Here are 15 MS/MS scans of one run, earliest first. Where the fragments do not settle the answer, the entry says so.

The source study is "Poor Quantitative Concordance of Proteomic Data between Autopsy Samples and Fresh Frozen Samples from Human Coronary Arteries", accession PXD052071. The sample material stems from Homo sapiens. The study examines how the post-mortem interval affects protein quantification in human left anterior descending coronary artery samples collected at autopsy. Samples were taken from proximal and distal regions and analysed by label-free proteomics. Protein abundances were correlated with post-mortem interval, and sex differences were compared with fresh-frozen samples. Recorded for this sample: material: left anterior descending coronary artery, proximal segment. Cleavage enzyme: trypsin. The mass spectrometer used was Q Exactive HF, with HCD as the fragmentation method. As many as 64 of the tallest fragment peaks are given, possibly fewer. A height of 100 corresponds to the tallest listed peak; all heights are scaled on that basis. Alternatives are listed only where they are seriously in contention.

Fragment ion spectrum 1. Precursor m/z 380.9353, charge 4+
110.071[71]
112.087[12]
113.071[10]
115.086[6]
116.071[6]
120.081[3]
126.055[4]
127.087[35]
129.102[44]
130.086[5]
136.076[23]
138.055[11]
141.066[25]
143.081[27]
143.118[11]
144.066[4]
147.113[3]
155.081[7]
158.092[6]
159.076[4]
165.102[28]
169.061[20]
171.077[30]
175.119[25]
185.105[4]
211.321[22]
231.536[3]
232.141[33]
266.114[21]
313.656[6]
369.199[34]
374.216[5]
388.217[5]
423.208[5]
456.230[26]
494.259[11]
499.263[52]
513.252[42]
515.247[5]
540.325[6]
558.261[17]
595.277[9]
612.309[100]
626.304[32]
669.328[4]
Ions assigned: 110.071 = immonium H, 112.087 = immonium R-NH3, 158.092 = y_1-NH3, 159.076 = a_2, 169.061 = b_2-H2O, 175.119 = y_1, 185.105 = y_3++, 232.141 = y_2, 266.114 = b_3-H2O, 313.656 = y_6++, 369.199 = y_3, 456.230 = y_4, 513.252 = y_5, 612.309 = P(+15.99)GLRGD internal, 626.304 = y_6
Peptide candidates:
* EGPP(+15.99)GLRGDP(+15.99)GSHGR, uncertain

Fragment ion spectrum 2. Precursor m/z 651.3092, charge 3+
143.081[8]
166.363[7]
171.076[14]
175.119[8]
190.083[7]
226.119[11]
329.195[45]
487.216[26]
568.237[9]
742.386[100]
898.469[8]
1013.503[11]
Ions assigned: 171.076 = b_4-NH3++, 175.119 = y_1, 226.119 = PGA internal, 329.195 = y_3, 487.216 = b_5, 742.386 = y_7, 898.469 = y_9, 1013.503 = y_10
Peptide candidates:
* GDKGEP(+15.99)GGPGADGVP(+15.99)GKDGPR, outside chance
* GDKGEPGGP(+15.99)GADGVP(+15.99)GKDGPR, outside chance

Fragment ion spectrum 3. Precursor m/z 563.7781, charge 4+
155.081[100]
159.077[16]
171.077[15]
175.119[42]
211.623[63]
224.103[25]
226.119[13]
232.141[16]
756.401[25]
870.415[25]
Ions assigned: -
Peptide candidates: not identified

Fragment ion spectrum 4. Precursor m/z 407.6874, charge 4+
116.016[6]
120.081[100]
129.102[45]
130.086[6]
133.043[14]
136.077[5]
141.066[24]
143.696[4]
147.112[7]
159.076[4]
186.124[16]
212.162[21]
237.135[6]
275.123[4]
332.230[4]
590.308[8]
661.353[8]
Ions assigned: 120.081 = immonium F, 129.102 = y_1-H2O, 130.086 = y_1-NH3, 133.043 = immonium C(cam), 147.112 = y_1, 159.076 = a_2, 186.124 = GK internal, 332.230 = y_3, 590.308 = y_5, 661.353 = y_6
Peptide candidates:
* ADDKETC(+57.02)FAEEGKK, probable

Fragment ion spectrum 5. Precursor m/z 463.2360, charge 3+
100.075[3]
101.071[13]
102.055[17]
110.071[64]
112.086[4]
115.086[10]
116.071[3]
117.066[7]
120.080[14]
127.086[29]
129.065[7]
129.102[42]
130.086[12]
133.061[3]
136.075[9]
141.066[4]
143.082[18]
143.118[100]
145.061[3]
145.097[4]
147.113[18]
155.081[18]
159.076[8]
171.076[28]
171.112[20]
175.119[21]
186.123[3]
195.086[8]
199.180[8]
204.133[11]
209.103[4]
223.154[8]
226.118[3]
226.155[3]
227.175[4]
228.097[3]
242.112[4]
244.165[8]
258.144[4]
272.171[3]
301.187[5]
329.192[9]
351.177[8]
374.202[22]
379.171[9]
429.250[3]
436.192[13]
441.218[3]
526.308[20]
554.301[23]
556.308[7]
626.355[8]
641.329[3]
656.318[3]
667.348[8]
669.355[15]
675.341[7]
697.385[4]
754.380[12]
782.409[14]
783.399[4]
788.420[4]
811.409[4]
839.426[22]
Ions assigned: 110.071 = immonium H, 129.102 = y_1-H2O, 130.086 = y_1-NH3, 143.118 = a_2, 147.113 = y_1, 171.112 = b_2, 226.155 = y_2-H2O, 242.112 = P(+15.99)GA internal, 244.165 = y_2, 301.187 = y_3, 379.171 = P(+15.99)GAH internal, 436.192 = P(+15.99)GAHG internal, 556.308 = y_6, 669.355 = y_7, 782.409 = y_8, 839.426 = y_9
Peptide candidates:
* GLP(+15.99)GAHGP(+15.99)P(+15.99)GPTGPK, favoured

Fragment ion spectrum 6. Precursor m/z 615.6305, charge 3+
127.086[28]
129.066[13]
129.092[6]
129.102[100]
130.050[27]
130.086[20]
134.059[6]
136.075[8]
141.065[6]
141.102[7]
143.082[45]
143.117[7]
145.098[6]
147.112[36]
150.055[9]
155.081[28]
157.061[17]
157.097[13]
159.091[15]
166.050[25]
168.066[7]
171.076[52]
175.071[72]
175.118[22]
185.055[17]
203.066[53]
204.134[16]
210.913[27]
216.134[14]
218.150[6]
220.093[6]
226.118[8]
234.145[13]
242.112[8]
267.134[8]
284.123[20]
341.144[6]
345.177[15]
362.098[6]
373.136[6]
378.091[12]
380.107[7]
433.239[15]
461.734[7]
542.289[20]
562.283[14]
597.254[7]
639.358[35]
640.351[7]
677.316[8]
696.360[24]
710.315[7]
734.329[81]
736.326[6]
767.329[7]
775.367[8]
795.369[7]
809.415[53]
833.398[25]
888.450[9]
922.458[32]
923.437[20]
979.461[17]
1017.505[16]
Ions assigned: 129.102 = a_2, 130.086 = y_1-NH3, 147.112 = y_1, 157.097 = b_2, 204.134 = y_2, 226.118 = GPA internal, 242.112 = GPS internal, 284.123 = GP(+15.99)P(+15.99) internal, 341.144 = GP(+15.99)P(+15.99)G internal, 461.734 = y_10++, 542.289 = y_6, 639.358 = y_7, 696.360 = y_8, 795.369 = b_9, 809.415 = y_9, 922.458 = y_10, 923.437 = b_11
Peptide candidates:
* VGP(+15.99)P(+15.99)GPSGNAGP(+15.99)P(+15.99)GPP(+15.99)GPAGK, outside chance
* VGPP(+15.99)GP(+15.99)SGNAGP(+15.99)P(+15.99)GPP(+15.99)GPAGK, outside chance

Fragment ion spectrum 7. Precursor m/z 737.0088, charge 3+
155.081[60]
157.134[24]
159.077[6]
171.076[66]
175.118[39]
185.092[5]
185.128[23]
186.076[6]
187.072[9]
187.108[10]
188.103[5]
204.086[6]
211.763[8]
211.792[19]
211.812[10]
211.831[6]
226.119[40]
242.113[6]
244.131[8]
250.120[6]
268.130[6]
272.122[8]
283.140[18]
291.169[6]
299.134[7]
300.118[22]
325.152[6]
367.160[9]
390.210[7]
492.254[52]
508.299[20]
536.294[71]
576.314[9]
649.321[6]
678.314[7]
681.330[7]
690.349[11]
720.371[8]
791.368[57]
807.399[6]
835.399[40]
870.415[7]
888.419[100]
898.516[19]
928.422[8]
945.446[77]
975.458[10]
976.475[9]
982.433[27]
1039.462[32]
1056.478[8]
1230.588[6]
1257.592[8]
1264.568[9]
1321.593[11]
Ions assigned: 155.081 = GP internal, 159.077 = GE-CO internal, 171.076 = P(+15.99)G internal, 175.118 = y_1, 185.092 = AP(+15.99) internal, 187.072 = GE internal, 226.119 = PQ internal, 242.113 = GAP(+15.99) internal, 268.130 = GPP(+15.99) internal, 283.140 = GPQ internal, 299.134 = GAP(+15.99)G internal, 300.118 = P(+15.99)GE internal, 325.152 = GPP(+15.99)G internal, 492.254 = y_4, 508.299 = a_6, 536.294 = b_6, 678.314 = y_6, 791.368 = y_7, 835.399 = b_9, 870.415 = y_8-H2O, 888.419 = y_8, 928.422 = y_9-NH3, 945.446 = y_9, 975.458 = b_11-CH4SO, 982.433 = b_10, 1039.462 = b_11, 1056.478 = y_10-NH3, 1257.592 = b_14-CH4SO, 1264.568 = b_13, 1321.593 = b_14
Peptide candidates:
* RGPPGAP(+15.99)GEM(+15.99)GPQGPP(+15.99)GEP(+15.99)GFR, outside chance

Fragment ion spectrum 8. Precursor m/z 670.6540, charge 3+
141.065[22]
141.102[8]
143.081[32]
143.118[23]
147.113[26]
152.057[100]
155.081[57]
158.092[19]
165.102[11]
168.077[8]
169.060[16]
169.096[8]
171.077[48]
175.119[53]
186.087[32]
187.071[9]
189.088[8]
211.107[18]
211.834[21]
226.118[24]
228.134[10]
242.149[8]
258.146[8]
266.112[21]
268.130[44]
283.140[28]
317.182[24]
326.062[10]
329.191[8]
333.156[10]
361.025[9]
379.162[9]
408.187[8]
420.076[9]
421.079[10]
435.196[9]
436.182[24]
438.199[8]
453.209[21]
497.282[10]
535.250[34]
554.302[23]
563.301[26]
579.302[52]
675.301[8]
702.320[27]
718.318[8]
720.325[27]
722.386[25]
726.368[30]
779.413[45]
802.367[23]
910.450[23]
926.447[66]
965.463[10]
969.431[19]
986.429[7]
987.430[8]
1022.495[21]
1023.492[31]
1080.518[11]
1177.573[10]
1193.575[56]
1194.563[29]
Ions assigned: 158.092 = a_2, 168.077 = b_2-H2O, 169.060 = b_2-NH3, 175.119 = y_1, 186.087 = b_2, 266.112 = b_3-NH3, 268.130 = GPP(+15.99) internal, 283.140 = b_3, 379.162 = b_4-NH3, 435.196 = b_5-H2O, 436.182 = b_5-NH3, 438.199 = P(+15.99)GPP(+15.99)G internal, 453.209 = b_5, 535.250 = PP(+15.99)GPP(+15.99)G internal, 579.302 = y_5, 702.320 = b_8-H2O, 720.325 = b_8, 726.368 = y_6, 926.447 = y_8, 969.431 = b_11-H2O, 1023.492 = y_9, 1080.518 = y_10, 1193.575 = y_11
Peptide candidates:
* QGPP(+15.99)GPP(+15.99)GPP(+15.99)GPP(+15.99)SFP(+15.99)GPHR, favoured

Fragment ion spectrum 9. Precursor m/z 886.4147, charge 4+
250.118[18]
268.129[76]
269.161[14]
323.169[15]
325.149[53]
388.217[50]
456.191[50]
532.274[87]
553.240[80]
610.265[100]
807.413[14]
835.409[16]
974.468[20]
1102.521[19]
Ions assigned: 250.118 = b_3-H2O, 268.129 = b_3, 325.149 = b_4, 388.217 = y_4, 456.191 = P(+15.99)GPMG internal, 532.274 = y_6, 553.240 = b_6, 610.265 = b_7, 974.468 = b_11, 1102.521 = b_13
Peptide candidates:
* GPP(+15.99)GPMGPPGLAGP(+15.99)P(+15.99)GESGREGAP(+15.99)GAEGSPGRDGSP(+15.99)GAK, outside chance
* GP(+15.99)PGPMGPPGLAGPP(+15.99)GESGREGAP(+15.99)GAEGSP(+15.99)GRDGSP(+15.99)GAK, outside chance

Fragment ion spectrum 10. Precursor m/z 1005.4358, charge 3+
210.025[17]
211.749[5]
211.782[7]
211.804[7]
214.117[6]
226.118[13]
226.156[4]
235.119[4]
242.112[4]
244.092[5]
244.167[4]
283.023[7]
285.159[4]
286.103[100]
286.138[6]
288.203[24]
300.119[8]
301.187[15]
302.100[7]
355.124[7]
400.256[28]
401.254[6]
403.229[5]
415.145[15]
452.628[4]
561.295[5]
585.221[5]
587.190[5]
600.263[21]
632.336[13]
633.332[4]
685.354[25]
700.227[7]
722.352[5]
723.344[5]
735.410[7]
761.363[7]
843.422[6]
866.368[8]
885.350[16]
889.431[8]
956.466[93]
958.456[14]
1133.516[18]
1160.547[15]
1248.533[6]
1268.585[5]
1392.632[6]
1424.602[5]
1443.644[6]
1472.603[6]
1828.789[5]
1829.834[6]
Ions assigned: 226.156 = y_2-H2O, 244.167 = y_2, 286.103 = P(+15.99)GD internal, 300.119 = GEP(+15.99) internal, 301.187 = y_3, 302.100 = b_3, 400.256 = y_4, 415.145 = b_4, 585.221 = b_12-NH3++, 587.190 = b_6, 600.263 = P(+15.99)GEDGK internal, 685.354 = y_7, 843.422 = y_9, 956.466 = y_10, 1160.547 = y_12
Peptide candidates:
* DGEP(+15.99)GDP(+15.99)GEDGKP(+15.99)GDTGPQGFP(+15.99)GTP(+15.99)GDVGPK, outside chance

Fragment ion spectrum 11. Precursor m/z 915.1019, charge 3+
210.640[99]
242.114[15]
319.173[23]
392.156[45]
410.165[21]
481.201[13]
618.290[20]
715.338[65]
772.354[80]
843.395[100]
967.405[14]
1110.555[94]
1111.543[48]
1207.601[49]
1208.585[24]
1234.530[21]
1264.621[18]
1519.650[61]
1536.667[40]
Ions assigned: 242.114 = GPS internal, 319.173 = y_3, 410.165 = b_5-NH3, 481.201 = b_6-NH3, 618.290 = y_6, 715.338 = y_7, 772.354 = y_8, 843.395 = y_9, 967.405 = b_11-NH3, 1110.555 = y_12, 1207.601 = y_13, 1234.530 = b_14-NH3, 1264.621 = y_14, 1519.650 = b_17-NH3, 1536.667 = b_17
Peptide candidates:
* QGPSGASGERGPP(+15.99)GPMGPPGLAGPP(+15.99)GESGR, outside chance

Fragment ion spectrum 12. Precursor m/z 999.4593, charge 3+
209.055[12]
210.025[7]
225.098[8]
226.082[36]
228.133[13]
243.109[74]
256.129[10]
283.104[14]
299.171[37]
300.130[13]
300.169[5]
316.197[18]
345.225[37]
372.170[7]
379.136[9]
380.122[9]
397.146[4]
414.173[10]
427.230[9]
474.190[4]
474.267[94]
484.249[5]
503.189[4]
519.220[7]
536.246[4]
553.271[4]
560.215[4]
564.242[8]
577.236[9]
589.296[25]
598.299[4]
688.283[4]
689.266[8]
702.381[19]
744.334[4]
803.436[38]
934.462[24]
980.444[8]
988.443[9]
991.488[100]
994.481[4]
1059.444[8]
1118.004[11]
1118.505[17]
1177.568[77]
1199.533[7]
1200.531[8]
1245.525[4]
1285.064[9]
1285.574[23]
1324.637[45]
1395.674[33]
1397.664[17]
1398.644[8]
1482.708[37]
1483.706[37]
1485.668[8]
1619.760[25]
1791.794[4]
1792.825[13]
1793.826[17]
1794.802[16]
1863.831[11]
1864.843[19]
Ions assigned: 225.098 = HS internal, 228.133 = IN internal, 243.109 = NQ internal, 299.171 = b_3, 300.130 = NQG internal, 345.225 = y_3, 397.146 = GN(+0.98)HS internal, 414.173 = NQGN internal, 427.230 = b_4, 474.267 = y_4, 484.249 = b_5, 589.296 = y_5, 598.299 = b_6, 702.381 = y_6, 744.334 = b_7-NH3, 934.462 = y_8, 991.488 = y_9, 1177.568 = y_10, 1324.637 = y_11, 1395.674 = y_12, 1482.708 = y_13, 1483.706 = y_13 13C, 1619.760 = y_14
Peptide candidates:
* AINQGNYGWQAGN(+0.98)HSAFWGMTLDEGIR as its M+2 isotope, uncertain
* AINQGNYGWQ(+0.98)AGNHSAFWGMTLDEGIR as its M+2 isotope, outside chance
* AINQGN(+0.98)YGWQAGNHSAFWGMTLDEGIR as its M+2 isotope, outside chance

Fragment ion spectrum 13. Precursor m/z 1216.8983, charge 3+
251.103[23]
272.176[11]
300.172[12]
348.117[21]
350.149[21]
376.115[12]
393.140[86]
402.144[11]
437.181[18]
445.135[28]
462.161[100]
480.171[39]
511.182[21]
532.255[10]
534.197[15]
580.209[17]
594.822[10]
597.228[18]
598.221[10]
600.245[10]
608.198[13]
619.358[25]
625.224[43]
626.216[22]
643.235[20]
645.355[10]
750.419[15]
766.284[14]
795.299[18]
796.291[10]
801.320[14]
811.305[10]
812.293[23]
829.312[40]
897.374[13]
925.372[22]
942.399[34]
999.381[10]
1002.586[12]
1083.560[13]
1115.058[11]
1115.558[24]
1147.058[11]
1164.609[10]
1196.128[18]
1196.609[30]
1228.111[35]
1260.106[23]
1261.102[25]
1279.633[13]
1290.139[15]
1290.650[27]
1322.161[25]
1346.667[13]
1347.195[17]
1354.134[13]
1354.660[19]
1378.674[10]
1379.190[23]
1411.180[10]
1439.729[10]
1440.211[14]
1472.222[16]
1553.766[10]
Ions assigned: -
Peptide candidates: not identified

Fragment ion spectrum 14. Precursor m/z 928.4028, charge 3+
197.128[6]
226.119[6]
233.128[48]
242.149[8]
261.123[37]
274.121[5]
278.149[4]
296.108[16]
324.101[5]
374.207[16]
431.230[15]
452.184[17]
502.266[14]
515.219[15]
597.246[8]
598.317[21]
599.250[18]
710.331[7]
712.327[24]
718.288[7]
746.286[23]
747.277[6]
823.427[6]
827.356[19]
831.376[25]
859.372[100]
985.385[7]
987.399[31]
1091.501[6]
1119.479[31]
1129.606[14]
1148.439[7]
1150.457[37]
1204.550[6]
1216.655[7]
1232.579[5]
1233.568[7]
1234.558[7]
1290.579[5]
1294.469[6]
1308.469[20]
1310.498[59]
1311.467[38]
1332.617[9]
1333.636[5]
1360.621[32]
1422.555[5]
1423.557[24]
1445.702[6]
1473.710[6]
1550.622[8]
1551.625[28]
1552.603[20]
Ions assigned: 242.149 = LGA internal, 374.207 = LPY internal, 431.230 = PYLG internal, 502.266 = PYLGA internal, 515.219 = b_5, 597.246 = y_4, 710.331 = y_5, 718.288 = a_7, 746.286 = b_7, 831.376 = a_8, 859.372 = b_8, 985.385 = y_7, 1119.479 = b_10, 1148.439 = y_8, 1232.579 = b_11, 1308.469 = y_9, 1360.621 = b_13, 1473.710 = b_14
Peptide candidates:
* GRADDC(+57.02)ALPYLGAIC(+57.02)YC(+57.02)DLFC(+57.02)N(+0.98)R as its M+2 isotope, favoured

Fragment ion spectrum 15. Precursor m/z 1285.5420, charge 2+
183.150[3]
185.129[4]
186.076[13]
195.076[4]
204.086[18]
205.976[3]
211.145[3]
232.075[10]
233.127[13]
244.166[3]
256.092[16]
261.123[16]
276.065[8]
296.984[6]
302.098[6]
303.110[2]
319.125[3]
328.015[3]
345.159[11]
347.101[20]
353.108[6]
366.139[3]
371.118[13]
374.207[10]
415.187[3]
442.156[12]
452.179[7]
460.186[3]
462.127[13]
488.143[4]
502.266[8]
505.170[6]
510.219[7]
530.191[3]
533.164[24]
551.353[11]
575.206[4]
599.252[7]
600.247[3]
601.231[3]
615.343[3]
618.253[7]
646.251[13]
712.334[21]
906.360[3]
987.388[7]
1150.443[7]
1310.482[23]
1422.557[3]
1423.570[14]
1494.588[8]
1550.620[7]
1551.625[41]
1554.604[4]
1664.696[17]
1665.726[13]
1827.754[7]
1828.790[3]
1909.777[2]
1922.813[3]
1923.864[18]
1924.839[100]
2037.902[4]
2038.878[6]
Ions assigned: 302.098 = b_3, 462.127 = b_4, 505.170 = a_5, 533.164 = b_5, 618.253 = a_6, 646.251 = b_6, 906.360 = b_8, 1922.813 = y_15
Peptide candidates:
* ADDC(+57.02)ALPYLGAIC(+57.02)YC(+57.02)DLFC(+57.02)N(+0.98)R as its M+2 isotope, outside chance